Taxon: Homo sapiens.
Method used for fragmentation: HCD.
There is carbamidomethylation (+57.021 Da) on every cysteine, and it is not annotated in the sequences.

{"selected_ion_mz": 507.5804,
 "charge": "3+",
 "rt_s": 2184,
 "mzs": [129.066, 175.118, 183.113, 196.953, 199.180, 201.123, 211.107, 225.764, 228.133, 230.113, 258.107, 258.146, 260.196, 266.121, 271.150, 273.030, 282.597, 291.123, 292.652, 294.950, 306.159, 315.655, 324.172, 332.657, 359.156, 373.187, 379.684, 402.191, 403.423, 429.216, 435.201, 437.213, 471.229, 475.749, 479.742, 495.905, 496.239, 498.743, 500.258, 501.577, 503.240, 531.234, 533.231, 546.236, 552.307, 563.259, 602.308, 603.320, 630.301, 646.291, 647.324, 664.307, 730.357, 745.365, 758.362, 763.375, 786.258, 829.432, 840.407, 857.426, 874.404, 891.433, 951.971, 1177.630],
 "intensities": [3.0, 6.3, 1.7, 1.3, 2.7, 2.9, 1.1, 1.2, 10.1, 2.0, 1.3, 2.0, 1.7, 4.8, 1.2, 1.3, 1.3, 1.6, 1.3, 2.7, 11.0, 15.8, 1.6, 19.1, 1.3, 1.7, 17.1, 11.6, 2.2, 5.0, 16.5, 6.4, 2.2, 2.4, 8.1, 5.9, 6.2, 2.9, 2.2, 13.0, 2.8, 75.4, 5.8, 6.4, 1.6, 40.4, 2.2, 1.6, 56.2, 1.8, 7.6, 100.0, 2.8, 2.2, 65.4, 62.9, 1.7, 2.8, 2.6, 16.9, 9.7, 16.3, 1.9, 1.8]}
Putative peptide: RNMEVQVTQEMR
Estimated confidence: confident
Formula: C60H105N21O21S2
Monoisotopic mass: 1519.7235 Da
Error: -2.7 ppm
Intensity explained: 90%
Bonds covered: 10 of 11
Measured neutral mass: 1519.719 Da
Residues the ladder does not order: R1-N2
Fragment assignments: y1 (175.12) | internal VT-18 (183.11) | internal VT (201.12) | internal VQ (228.13) | internal TQ (230.11) | internal QE (258.11) | b4^2 (266.12) | b2 (271.15) | y2 (306.16) | b5^2 (315.66) | y5^2 (332.66) | internal TQE (359.16) | y6-18^2 (373.19) | b6^2 (379.68) | b3 (402.19) | b7^2 (429.22) | y3 (435.20) | y7-18^2 (437.21) | b8-17^2 (471.23) | b8^2 (479.74) | precursor-18^3 (501.58) | a4 (503.24) | b4 (531.23) | y4-17 (546.24) | y4 (563.26) | a5 (602.31) | b5 (630.30) | y5-18 (646.29) | y5 (664.31) | y6-18 (745.37) | b6 (758.36) | y6 (763.38) | a7 (829.43) | b7-17 (840.41) | b7 (857.43) | y7-17 (874.40) | y7 (891.43)